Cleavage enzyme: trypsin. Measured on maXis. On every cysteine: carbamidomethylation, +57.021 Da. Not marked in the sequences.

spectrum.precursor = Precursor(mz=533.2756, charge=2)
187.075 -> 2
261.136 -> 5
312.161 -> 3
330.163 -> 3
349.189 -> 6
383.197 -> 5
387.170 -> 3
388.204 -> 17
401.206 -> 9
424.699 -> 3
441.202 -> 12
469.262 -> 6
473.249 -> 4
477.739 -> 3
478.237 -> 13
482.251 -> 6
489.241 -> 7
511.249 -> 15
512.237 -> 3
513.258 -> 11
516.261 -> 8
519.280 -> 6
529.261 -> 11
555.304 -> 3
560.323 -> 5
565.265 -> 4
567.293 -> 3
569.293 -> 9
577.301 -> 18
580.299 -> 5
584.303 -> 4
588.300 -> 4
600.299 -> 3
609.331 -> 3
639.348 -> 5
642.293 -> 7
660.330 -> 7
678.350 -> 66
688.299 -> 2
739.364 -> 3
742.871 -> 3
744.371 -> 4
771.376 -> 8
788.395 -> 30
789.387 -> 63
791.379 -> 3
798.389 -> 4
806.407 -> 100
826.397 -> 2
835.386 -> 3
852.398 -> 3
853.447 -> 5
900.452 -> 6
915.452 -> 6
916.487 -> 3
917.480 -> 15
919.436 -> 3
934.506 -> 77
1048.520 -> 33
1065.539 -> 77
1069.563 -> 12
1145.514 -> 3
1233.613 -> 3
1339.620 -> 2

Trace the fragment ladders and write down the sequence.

The neutral mass calculated from the precursor m/z 533.2756 and charge 2+ is 1064.537 Da.

y-ion series, C-terminus onward, starting at 19.018 (water plus a proton):
y 349.189: +330.171 = a stretch of undetermined residues
y 478.237: +129.048 = E
y 577.301: +99.064 = V
y 678.350: +101.049 = T
y 806.407: +128.057 = Q
y 934.506: +128.099 = K
Remaining mass between the last y ion and MH+: 131.04 = M

b ladder, starting at 1.007 for a proton, read from the N-terminus:
b 388.204: +387.197 = a stretch of undetermined residues
b 489.241: +101.037 = T
b 788.395: +299.154 = perhaps L/I + W (order unknown)
b 919.436: +131.041 = M
From the last b ion to the whole peptide (MH+, less water): 128.10 = K

Joining the ladders at b 788.395 and y 349.189: 71.03 = A

Record: peptide MKQTVEAMK, matched; mass 1064.536 Da, calculated.

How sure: high, 99%
Interpreted peaks: 330.163 -> internal TVE, 349.189 -> y3, 388.204 -> b3, 401.206 -> internal TVEA, 478.237 -> y4, 489.241 -> b4, 577.301 -> y5, 660.330 -> y6-18, 678.350 -> y6, 771.376 -> b7-17, 788.395 -> b7, 789.387 -> y7-17, 806.407 -> y7, 916.487 -> y8-18, 917.480 -> y8-17, 919.436 -> b8, 934.506 -> y8, 1065.539 -> precursor